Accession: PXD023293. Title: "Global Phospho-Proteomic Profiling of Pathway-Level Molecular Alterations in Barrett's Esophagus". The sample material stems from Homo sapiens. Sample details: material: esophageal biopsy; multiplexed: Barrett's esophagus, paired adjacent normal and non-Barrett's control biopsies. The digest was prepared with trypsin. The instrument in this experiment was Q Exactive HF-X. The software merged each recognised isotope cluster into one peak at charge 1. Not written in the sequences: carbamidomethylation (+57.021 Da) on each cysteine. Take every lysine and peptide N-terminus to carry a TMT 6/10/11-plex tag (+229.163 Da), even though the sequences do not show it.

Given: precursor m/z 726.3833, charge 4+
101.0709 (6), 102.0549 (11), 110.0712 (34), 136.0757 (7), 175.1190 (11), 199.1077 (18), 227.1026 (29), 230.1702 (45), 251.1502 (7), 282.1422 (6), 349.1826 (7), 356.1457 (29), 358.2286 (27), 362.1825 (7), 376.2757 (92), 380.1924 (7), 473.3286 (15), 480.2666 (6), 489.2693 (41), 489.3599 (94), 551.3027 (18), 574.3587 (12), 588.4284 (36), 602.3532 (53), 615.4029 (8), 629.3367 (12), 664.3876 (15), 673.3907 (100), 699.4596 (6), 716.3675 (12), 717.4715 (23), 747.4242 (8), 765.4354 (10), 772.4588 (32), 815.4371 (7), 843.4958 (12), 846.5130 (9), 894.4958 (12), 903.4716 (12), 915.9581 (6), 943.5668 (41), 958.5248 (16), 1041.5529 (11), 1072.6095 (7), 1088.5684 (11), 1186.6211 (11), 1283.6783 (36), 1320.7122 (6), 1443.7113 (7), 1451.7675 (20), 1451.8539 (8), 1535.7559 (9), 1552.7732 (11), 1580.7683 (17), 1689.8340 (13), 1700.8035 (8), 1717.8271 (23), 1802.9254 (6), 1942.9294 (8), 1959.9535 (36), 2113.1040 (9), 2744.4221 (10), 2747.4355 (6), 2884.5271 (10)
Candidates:
1. QMIAVADENQNHHLEPEEVLK 0.99
Formula: C120[13C]8H206N32[15N]2O40S
Monoisotopic mass: 2901.5060 Da
Share of listed intensity explained: 76%
Neutral mass: 2901.504 Da
Residues whose order the peaks leave open: E8-N11
Annotated peaks:
101.0709 6 immonium Q
102.0549 11 immonium E
110.0712 34 immonium H
136.0757 7 unassigned
175.1190 11 unassigned
199.1077 18 internal EP-CO
227.1026 29 internal EP
230.1702 45 whole tag
251.1502 7 internal HL
282.1422 6 unassigned
349.1826 7 unassigned
356.1457 29 internal EPE
358.2286 27 b_1
362.1825 7 internal HLE-H2O
376.2757 92 y_1
380.1924 7 internal HLE
473.3286 15 unassigned
480.2666 6 unassigned
489.2693 41 b_2
489.3599 94 y_2
551.3027 18 unassigned
574.3587 12 a_3
588.4284 36 y_3
602.3532 53 b_3
615.4029 8 unassigned
629.3367 12 unassigned
664.3876 15 unassigned
673.3907 100 b_4
699.4596 6 y_4-H2O
716.3675 12 unassigned
717.4715 23 y_4
747.4242 8 unassigned
765.4354 10 unassigned
772.4588 32 b_5
815.4371 7 unassigned
843.4958 12 b_6
846.5130 9 y_5
894.4958 12 unassigned
903.4716 12 unassigned
915.9581 6 b_14++
943.5668 41 y_6
958.5248 16 b_7
1041.5529 11 unassigned
1072.6095 7 y_7
1088.5684 11 unassigned
1186.6211 11 unassigned
1283.6783 36 unassigned
1320.7122 6 unassigned
1443.7113 7 b_11
1451.7675 20 precursor++
1451.8539 8 unassigned
1535.7559 9 unassigned
1552.7732 11 a_12
1580.7683 17 b_12
1689.8340 13 a_13
1700.8035 8 b_13-NH3
1717.8271 23 b_13
1802.9254 6 unassigned
1942.9294 8 b_15-NH3
1959.9535 36 b_15
2113.1040 9 unassigned
2744.4221 10 unassigned
2747.4355 6 unassigned
2884.5271 10 unassigned